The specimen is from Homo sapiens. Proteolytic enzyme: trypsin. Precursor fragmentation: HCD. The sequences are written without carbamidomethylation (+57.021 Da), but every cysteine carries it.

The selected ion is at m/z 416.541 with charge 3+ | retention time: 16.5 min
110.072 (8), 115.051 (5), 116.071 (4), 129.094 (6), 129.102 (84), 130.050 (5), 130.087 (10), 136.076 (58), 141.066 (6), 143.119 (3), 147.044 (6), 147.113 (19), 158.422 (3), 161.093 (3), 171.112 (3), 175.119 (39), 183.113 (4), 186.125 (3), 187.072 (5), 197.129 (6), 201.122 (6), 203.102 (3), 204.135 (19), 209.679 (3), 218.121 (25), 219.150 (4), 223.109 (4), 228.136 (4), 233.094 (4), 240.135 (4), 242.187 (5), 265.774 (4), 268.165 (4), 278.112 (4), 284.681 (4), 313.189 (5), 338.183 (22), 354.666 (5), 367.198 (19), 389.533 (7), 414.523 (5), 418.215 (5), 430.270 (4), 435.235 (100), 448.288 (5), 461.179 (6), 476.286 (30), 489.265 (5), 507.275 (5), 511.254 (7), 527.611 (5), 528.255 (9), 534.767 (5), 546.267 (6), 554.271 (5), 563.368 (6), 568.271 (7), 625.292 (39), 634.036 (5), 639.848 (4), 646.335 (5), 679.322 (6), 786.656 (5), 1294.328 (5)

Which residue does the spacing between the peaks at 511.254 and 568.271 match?
The gap amounts to 57.017; the matching residue is glycine (G) at residue mass 57.021.

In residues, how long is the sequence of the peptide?
Residues: 12.

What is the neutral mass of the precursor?
The neutral mass is 1246.601 Da, from (m/z − 1.00728) × 3.

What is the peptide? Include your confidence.
  KIYAM[Oxidation]GGGSYGK	99%

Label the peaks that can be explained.
129.102	y1-H2O
130.087	y1-NH3
136.076	Imm-Y
147.113	y1
186.125	y2-H2O
204.135	y2
242.187	b2
367.198	y3
476.286	b4
511.254	y5
568.271	y6
625.292	y7

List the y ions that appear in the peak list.
y1, y2, y3, y5, y6 and y7.

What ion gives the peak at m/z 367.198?
The peak at m/z 367.198 is y3: the last 3 residues (YGK), charge 1+.

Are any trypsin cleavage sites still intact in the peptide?
Yes: after K1 (1 in all).